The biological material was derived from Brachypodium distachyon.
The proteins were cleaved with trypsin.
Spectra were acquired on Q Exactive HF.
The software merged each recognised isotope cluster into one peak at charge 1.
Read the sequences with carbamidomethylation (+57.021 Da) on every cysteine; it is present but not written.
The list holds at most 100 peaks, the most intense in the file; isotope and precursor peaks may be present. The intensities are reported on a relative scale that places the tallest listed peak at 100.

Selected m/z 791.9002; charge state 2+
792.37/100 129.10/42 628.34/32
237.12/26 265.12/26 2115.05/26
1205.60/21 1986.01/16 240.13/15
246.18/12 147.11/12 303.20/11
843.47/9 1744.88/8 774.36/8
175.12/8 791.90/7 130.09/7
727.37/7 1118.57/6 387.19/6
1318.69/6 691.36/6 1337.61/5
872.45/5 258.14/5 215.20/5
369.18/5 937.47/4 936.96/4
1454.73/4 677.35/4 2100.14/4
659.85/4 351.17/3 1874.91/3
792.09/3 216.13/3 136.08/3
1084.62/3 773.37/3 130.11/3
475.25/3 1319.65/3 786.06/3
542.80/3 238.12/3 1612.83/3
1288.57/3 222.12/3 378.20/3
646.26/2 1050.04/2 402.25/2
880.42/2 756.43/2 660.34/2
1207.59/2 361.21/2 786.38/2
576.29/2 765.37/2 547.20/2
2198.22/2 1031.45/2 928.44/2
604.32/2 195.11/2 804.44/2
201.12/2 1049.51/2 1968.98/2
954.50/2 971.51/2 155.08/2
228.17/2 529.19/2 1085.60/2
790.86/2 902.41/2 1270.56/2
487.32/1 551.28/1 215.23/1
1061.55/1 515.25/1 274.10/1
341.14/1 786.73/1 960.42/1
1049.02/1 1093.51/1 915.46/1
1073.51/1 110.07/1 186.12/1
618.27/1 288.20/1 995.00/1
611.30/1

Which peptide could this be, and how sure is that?
TYISGEQISKDDVK - confident

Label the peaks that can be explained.
129.10 y1-H2O, 130.09 y1-NH3, 130.11 y1-H2O isotope, 136.08 Y immonium, 147.11 y1, 228.17 y2-H2O, 237.12 a2, 238.12 a2 isotope, 240.13 internal ISG-H2O, 246.18 y2, 258.14 internal ISG, 265.12 b2, 274.10 internal SGE, 361.21 y3, 378.20 b3, 387.19 internal ISGE, 551.28 y10-NH3(2+), 604.32 y5, 659.85 y12(2+), 660.34 y12(2+) isotope, 691.36 y6, 791.90 precursor(2+), 804.44 y7, 1061.55 y9, 1118.57 y10, 1205.60 y11, 1318.69 y12, 1337.61 b12

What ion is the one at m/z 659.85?
At m/z 659.85 the ion is y12(2+), which denotes the last 12 residues (ISGEQISKDDVK), charge 2+.

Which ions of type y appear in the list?
y1, y2, y3, y5, y6, y7, y9, y10, y11 and y12.

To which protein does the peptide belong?
Translation elongation factor EF1B beta/delta subunit guanine nucleotide exchange domain-containing protein (LOC100821681, I1GRG5), residues 25 to 38.